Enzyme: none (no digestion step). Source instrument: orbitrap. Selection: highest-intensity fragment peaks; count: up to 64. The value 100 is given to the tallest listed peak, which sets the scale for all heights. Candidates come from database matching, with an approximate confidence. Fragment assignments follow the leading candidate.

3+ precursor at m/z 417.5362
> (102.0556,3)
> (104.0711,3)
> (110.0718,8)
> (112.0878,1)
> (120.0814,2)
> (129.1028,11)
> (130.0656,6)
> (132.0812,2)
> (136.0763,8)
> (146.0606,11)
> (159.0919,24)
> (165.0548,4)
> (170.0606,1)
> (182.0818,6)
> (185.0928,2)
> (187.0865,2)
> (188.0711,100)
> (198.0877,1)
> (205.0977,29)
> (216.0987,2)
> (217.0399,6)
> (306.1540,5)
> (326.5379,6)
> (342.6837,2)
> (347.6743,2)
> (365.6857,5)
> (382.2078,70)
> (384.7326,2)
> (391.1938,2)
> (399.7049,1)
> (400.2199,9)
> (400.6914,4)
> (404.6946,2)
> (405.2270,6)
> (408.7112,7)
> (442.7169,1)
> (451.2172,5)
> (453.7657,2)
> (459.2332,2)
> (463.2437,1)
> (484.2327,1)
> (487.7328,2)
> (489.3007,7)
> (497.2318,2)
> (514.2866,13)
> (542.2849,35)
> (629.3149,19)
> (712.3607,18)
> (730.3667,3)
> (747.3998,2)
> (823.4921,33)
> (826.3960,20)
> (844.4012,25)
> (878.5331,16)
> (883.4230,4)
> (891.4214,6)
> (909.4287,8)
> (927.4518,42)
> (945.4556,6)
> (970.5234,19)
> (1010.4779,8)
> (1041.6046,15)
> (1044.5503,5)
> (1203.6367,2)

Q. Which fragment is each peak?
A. 927.4518 = b8-H2O; 542.2849 = b4; 205.0977 = y1; 844.4012 = b7; 159.0919 = imm. W; 826.3960 = b7-H2O; 629.3149 = b5; 712.3607 = b6-H2O; 514.2866 = a4; 110.0718 = imm. H; 405.2270 = b3; 945.4556 = b8; 306.1540 = b5-H2O^2; 365.6857 = b6^2; 730.3667 = b6; 187.0865 = y1-H2O; 120.0814 = imm. F; 497.2318 = y8^2; 112.0878 = imm. R-NH3

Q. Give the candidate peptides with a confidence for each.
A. RTFHSTNTTW
Match confidence: 99%

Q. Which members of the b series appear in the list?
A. b3, b4, b5, b6, b7 and b8.

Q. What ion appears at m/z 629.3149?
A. mz=629.3149; ion=b5; description=the first 5 residues (RTFHS), charge 1+

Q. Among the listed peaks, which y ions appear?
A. y1 and y8.

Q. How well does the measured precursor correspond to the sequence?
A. Calculated m/z 417.5353 implies an error of +2.2 ppm.